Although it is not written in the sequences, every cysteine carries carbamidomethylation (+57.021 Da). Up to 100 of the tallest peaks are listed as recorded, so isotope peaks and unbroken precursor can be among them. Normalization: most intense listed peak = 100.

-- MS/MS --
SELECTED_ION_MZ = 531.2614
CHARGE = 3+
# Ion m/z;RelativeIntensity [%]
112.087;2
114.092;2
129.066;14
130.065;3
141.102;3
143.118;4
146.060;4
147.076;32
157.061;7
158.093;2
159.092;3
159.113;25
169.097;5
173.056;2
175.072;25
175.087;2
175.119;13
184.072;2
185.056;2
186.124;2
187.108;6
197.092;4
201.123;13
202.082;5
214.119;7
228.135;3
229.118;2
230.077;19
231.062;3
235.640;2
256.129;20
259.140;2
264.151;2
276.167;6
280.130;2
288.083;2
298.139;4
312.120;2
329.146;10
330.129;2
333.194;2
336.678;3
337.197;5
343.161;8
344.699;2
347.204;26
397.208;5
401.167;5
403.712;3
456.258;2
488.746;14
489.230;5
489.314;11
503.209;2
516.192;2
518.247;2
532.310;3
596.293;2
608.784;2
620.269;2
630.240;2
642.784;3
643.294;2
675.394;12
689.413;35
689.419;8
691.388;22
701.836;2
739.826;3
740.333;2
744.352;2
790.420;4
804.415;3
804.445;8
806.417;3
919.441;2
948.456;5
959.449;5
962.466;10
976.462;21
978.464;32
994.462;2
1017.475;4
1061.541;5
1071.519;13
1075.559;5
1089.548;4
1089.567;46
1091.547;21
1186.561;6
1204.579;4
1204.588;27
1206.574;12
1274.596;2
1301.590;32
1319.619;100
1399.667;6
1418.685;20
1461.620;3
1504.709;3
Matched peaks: none made
Top candidate: no confident match
Observed mass: 1590.762 Da

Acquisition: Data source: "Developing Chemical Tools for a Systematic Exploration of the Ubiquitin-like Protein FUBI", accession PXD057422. Sampled organism(s): Homo sapiens. Sample details: strain: HEK293T; material: cell lysate pulldown; extract: neutravidin affinity pulldown. The digest was prepared with trypsin. Acquired on Orbitrap Exploris 480. Processing: isotope clusters collapsed and converted to charge 1; other peaks left as measured.